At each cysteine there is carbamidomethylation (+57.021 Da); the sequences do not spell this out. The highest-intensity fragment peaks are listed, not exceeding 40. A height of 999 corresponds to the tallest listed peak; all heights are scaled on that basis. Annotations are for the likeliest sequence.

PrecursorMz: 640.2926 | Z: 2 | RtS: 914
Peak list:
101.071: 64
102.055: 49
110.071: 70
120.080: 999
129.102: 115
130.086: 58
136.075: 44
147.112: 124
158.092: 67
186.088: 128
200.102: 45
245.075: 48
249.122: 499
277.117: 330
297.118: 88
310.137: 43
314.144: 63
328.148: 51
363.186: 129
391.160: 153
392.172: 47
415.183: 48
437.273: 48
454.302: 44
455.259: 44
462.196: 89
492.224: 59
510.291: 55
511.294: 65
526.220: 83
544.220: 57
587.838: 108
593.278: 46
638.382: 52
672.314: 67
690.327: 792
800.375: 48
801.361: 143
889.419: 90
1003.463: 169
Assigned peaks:
y1: 147.11
y3: 363.19
y4: 492.22
y5: 593.28
y6: 690.33
y8: 889.42
y9: 1003.46
b2: 277.12
b3: 391.16
b4: 462.20
y1-H2O: 129.10
y1-NH3: 130.09
y6-H2O: 672.31
y7-H2O: 800.38
y7-NH3: 801.36
a2: 249.12
int(NA-CO): 158.09
int(NA): 186.09
int(AQ): 200.10
int(PTE-H2O): 310.14
int(NAQ): 314.14
int(PTE): 328.15
int(PTES): 415.18
int(PTESE): 544.22
imm. Q: 101.07
imm. E: 102.06
imm. F: 120.08
Top hit: FENAQPTESEK [99%]
PTMs: none; Molecular formula: C54H82N14O22; Monoisotopic mass: 1278.5728 Da; Matched intensity: 85%; Bond coverage: 8 of 10; Protein match: CYFIP-related Rac1 interactor B (CYRIB, Q9NUQ9); Protein positions: 23-33

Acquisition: Material from Homo sapiens was analysed. Recorded for this sample: run type: fraction series; strain: MHCC97H; material: cells; health: hepatocellular carcinoma; method: Q Exactive, data-dependent LC-MS/MS. Fragment ions were generated by HCD.